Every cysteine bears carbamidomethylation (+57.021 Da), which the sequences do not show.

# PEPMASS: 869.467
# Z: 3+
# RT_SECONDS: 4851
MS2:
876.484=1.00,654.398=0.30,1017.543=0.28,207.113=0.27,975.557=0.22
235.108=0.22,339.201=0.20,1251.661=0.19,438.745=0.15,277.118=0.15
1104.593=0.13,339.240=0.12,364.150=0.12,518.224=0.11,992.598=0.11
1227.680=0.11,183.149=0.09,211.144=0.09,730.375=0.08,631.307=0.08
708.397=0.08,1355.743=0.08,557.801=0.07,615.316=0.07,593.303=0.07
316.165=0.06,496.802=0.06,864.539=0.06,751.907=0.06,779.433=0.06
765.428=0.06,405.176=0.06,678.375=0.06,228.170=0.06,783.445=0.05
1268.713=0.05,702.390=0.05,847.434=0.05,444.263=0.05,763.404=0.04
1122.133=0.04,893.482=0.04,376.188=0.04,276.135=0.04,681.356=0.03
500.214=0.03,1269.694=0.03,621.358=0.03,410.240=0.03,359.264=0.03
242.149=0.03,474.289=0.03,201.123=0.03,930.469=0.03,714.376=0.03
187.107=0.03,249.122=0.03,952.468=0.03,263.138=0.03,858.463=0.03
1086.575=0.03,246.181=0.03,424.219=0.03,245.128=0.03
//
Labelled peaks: 246.181 -> y2 +VK | 359.264 -> y3 +L | 474.289 -> y4 +D | 621.358 -> y5 +F | 708.397 -> y6 +S | 779.433 -> y7 +A | 876.484 -> y8 +P | 438.745 -> y8++ | 975.557 -> y9 +V | 1104.593 -> y10 +E | 1251.661 -> y11 +F | 1122.133 -> y20++ | 235.108 -> b2 +SF | 364.150 -> b3 +E | 702.390 -> b6 +PLK | 1017.543 -> b9 +PFA | 557.801 -> b10++ +P | 1227.680 -> b11 +L | 1355.743 -> b12 +Q | 678.375 -> b12++ | 751.907 -> b13++ +F | 228.170 -> y2-H2O | 858.463 -> y8-H2O | 1086.575 -> y10-H2O | 681.356 -> y12-H2O++ | 207.113 -> a2 | 183.149 -> int PL-CO | 211.144 -> int PL | 242.149 -> int LQ | 245.128 -> int PF | 249.122 -> int FE-CO | 276.135 -> int QF | 277.118 -> int FE | 316.165 -> int PFA | 339.201 -> int PLQ | 339.240 -> int PLK | 376.188 -> int FEV | 405.176 -> int QFE | 410.240 -> int APLQ | 444.263 -> int KPFA | 518.224 -> int PASFD | 615.316 -> int PLQFE | 631.307 -> int PASFDL | 654.398 -> int PLKPFA
Best match: SFEPLKPFAPLQFEVPASFDLVK
Confidence in the match: 99%
Molecular formula: C127H188N26O33
Calculated monoisotopic mass: 2605.3832 Da
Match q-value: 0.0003
Protein match: Uncharacterized protein (PSYICH_LOCUS9432, A0A9P0CXP6)
Position in protein: 120-142
Order not shown by the fragments: S1-F2, P4-K6, P7-A9, V22-K23

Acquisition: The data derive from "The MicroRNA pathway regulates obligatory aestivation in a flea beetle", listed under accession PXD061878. The sample was sourced from Psylliodes chrysocephalus. Recorded for this sample: material: whole body, adult females (pool of 4). The peptides result from digestion with trypsin. The fragmentation method was HCD, and the measurements were made on Q Exactive.